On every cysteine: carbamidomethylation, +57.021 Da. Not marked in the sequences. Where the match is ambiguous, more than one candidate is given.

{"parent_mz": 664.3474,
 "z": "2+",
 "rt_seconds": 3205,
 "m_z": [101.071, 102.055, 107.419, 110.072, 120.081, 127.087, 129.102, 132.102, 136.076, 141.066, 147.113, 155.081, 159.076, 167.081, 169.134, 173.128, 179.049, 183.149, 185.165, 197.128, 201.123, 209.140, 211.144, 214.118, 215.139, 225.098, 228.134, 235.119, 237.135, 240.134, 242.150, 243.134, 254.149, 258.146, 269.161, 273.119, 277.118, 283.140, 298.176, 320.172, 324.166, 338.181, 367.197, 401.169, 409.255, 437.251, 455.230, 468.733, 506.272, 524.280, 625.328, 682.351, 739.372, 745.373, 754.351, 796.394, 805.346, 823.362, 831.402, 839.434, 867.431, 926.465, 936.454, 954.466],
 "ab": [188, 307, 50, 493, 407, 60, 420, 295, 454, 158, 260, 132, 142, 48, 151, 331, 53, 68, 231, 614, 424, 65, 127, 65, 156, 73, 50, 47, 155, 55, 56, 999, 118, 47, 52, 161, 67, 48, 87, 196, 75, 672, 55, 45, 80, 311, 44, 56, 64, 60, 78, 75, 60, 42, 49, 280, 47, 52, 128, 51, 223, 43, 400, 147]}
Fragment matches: immonium E 102.055, immonium H 110.072, y1 132.102, internal-TG-18 141.066, internal-TG 159.076, a2 173.128, b2 201.123, internal-HV-28 209.140, internal-SH 225.098, internal-HV 237.135, y2-18 243.134, internal-TGGG 273.119, b3-18 320.172, internal-SHV 324.166, b3 338.181, a4 409.255, b4 437.251, b11-18^2 468.733, b5-18 506.272, b5 524.280, b6 625.328, b7 682.351, b8 739.372, b9 796.394, a10 839.434, b10 867.431, a11 926.465, b11-18 936.454, b11 954.466
Peptide candidates: {"ISHVSTGGGASLEL": "99%"}
Modified residues: none | Chemical formula: C56H94N16O21 | Error: +1.7 ppm | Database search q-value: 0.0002 | Source protein: Phosphoglycerate kinase (PGK1, P00560) | Observed mass: 1326.680 Da | Order not shown by the fragments: I1-S2, L12-E13

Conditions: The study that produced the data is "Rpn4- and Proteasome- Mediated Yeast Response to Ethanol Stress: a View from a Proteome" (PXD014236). Organism: Saccharomyces cerevisiae. Sample conditions: medium: YPD. The peptides come from proteins digested with trypsin. Mass spectrometer used: Q Exactive HF.